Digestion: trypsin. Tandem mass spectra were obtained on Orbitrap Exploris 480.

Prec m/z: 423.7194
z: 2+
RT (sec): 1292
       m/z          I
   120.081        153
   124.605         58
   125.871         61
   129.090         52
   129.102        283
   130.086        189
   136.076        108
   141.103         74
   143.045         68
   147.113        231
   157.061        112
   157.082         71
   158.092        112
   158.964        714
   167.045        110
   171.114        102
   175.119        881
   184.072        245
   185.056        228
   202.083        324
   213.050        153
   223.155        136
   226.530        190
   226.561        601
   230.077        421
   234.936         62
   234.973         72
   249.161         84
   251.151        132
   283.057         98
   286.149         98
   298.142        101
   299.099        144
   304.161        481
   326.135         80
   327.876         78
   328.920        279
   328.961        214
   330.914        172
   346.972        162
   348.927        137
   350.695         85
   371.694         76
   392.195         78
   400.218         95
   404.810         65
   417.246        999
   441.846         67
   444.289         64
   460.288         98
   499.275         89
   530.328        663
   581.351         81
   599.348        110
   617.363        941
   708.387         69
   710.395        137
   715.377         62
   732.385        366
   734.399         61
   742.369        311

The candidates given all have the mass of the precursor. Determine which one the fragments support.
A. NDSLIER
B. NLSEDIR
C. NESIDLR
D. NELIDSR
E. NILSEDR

The answer is A. Counting the matched b and y ions gives 7 for A, 2 for B, 2 for C, 2 for D and 2 for E.

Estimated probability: 99%
Ions assigned:
175.12	y1
304.16	y2
417.25	y3
530.33	y4
617.36	y5
732.39	y6
230.08	b2
158.09	y1-NH3
286.15	y2-H2O
400.22	y3-NH3
599.35	y5-H2O
213.05	b2-NH3
299.10	b3-H2O
202.08	a2